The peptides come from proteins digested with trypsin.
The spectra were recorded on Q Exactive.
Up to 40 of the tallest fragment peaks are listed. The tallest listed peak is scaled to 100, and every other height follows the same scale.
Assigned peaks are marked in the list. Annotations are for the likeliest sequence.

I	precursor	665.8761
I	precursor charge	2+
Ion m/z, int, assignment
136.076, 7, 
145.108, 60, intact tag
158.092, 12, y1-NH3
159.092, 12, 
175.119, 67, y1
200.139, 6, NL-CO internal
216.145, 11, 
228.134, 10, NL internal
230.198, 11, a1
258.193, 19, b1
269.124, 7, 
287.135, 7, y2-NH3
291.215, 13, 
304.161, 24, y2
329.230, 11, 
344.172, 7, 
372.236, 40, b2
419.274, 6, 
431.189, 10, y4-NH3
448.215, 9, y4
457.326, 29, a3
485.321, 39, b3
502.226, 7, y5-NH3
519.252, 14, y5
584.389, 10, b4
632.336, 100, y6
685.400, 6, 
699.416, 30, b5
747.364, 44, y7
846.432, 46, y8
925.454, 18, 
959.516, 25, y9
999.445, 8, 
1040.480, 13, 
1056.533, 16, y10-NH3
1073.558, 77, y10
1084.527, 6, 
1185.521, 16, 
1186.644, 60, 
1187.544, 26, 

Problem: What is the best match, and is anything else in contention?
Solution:
1) (itraq4)-INLVDLAGSER - 0.95
2) (itraq4)-LNLVDLAGSER - 0.05

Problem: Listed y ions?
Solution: y1, y2, y4, y5, y6, y7, y8, y9 and y10.

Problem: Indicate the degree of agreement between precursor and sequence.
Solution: Calculated m/z: 665.8760; error: +0.2 ppm.

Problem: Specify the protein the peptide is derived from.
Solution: Kinesin-like protein KIF9 (Kif9, Q9WV04), residues 241 to 251 (not unique: other genes encoding it, 10).

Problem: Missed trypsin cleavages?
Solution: No missed sites.